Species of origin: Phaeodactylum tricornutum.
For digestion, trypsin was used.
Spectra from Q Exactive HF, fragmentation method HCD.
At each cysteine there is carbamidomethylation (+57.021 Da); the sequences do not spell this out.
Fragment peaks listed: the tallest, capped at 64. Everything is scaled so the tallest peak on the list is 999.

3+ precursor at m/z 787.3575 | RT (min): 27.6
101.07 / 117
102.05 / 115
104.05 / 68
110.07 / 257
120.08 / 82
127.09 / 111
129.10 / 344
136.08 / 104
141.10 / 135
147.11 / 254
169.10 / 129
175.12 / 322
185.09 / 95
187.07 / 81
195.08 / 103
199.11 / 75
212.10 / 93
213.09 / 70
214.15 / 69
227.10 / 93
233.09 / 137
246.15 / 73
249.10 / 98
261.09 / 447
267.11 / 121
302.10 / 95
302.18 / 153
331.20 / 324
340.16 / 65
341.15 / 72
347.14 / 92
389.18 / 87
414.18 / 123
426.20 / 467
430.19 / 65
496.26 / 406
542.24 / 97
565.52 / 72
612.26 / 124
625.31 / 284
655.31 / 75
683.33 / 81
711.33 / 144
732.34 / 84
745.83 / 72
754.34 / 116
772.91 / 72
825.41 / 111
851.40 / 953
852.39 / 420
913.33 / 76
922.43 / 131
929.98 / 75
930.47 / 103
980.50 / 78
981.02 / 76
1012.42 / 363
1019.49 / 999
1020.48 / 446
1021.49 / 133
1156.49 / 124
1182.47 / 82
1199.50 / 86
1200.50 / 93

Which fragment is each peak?
y1	175.12
y4	496.26
y5	625.31
y6	754.34
y7	851.40
y7(2+)	426.20
y8	922.43
y9	1019.49
y13(2+)	732.34
b6	612.26
b7	711.33
b10	1012.42
a7	683.33
internal-PA-28	141.10
internal-PA	169.10
internal-GE	187.07
internal-TP	199.11
internal-PN	212.10
internal-PE	227.10
internal-EDG	302.10
internal-PNE	341.15
imm E	102.05
imm H	110.07

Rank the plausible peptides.
VPNEDGVGEDVETPAPEEPHSR
Certainty: very high

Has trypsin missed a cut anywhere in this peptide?
It has none.

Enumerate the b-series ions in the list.
b6, b7 and b10.